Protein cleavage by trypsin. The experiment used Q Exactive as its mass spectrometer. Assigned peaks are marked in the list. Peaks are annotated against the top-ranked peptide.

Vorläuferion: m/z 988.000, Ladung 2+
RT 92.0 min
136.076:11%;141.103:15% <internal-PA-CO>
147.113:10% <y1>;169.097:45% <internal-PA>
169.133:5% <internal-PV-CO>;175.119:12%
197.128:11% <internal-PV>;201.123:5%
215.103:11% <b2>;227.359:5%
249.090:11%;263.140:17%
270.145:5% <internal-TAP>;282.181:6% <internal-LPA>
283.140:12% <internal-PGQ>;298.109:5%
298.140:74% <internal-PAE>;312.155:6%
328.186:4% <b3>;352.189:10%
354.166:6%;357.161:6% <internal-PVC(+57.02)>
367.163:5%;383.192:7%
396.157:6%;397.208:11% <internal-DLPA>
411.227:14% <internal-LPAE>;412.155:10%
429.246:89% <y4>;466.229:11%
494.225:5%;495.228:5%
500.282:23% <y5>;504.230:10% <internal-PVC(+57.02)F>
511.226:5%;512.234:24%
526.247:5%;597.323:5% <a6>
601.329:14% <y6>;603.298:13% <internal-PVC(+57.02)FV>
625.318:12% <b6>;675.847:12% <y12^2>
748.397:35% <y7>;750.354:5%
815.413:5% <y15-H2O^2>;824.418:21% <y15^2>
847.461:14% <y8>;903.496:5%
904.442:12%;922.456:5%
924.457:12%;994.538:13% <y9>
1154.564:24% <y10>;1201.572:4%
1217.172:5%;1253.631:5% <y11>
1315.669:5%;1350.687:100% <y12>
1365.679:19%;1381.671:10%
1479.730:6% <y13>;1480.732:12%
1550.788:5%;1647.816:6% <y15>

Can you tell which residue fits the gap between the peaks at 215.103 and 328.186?
Here the gap is 113.083, a match for leucine or isoleucine (L/I) with its residue mass of 113.084.

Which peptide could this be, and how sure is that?
VDLPAEPVC(+57.02)FVFTAPGQK
Chance of being right: 0.99
Alternatives: none in contention